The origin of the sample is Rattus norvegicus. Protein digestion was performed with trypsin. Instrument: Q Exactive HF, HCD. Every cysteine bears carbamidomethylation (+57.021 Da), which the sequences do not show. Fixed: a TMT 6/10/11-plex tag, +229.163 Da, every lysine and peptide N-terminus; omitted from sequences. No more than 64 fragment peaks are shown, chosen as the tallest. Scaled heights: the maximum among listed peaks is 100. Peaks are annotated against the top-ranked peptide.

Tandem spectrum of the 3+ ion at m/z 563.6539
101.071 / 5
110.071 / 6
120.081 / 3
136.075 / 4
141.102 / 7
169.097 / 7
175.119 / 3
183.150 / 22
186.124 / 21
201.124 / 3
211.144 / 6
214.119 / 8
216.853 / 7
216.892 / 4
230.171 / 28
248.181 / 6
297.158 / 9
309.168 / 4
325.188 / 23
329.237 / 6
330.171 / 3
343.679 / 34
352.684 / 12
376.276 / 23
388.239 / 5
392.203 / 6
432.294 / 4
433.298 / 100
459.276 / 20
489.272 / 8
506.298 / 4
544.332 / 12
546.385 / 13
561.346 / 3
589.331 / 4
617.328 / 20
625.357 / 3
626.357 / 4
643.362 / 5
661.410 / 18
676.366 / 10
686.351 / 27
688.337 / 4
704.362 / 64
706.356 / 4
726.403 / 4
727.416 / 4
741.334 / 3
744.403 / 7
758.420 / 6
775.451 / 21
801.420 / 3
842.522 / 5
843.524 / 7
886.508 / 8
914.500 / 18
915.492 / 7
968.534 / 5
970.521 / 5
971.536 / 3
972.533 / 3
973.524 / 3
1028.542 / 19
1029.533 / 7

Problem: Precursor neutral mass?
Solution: Mass (neutral) 1687.940 Da, computed as (m/z − 1.00728) × 3.

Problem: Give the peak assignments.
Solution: y1 = 376.276, y2 = 433.298, y4 = 661.410, y5 = 775.451, b1 = 329.237, b2 = 489.272, b3 = 617.328, b4 = 704.362, b5 = 801.420, b6 = 914.500, b7 = 1028.542, y3-H2O = 544.332, y5-NH3 = 758.420, b4-H2O = 686.351, a3 = 589.331, a4 = 676.366, a6 = 886.508, int PI-CO = 183.150, int NV-CO = 186.124, int PI = 211.144, int NV = 214.119, int PIN = 325.188, immonium Q = 101.071, cleaved tag = 230.171

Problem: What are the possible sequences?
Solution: VCQSPINVEGK
Estimated probability: 99%
Not ruled out: none in contention

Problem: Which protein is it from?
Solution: Type 1 phosphatidylinositol 4,5-bisphosphate 4-phosphatase (Pip4p1, Q5PPM8), residues 93 to 103.

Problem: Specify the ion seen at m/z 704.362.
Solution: Ion: b4. m/z: 704.362. Corresponds to the first 4 residues (VCQS), charge 1+.